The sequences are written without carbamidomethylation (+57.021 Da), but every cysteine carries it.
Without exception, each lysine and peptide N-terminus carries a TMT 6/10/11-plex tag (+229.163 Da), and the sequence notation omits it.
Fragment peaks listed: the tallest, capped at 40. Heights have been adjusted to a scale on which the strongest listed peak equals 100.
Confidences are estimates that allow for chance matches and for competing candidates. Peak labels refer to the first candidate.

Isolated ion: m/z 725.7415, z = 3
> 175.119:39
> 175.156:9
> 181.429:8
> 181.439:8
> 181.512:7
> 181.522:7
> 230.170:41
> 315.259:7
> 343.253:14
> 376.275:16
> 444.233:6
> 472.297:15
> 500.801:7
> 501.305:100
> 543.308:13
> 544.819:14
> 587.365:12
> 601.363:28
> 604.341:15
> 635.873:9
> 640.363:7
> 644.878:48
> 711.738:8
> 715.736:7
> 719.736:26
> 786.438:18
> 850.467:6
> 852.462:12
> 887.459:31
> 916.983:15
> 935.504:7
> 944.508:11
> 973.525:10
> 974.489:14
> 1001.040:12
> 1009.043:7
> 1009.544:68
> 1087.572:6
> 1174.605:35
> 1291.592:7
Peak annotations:
501.305: b5++
644.878: b8++
230.170: intact tag
175.119: y1
1174.605: y11
887.459: y8
601.363: b7++
719.736: parent-H2O+++
786.438: b11++
916.983: y15++
472.297: b2
604.341: y5
544.819: b6++
974.489: y9
343.253: b1
1001.040: b15++
852.462: y14++
944.508: b14++
635.873: b8-H2O++
935.504: b14-H2O++
315.259: a1
850.467: b12++
444.233: y8++
1087.572: y10
Match: LEGKN[+0.9840]SLSPGEQSTIR
Reliability: 98%
Monoisotopic mass: 2174.1949 Da; Intensity explained: 72%; Backbone bonds with an ion: 10 of 15; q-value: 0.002

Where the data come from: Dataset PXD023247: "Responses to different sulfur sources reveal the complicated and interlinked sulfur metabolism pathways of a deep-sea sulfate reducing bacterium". The material is from Oceanidesulfovibrio marinus. Conditions of this sample: run type: fraction series; strain: CS1; material: cells. Peptides were generated by digestion with trypsin. Instrument: Q Exactive Plus (fragmentation by HCD).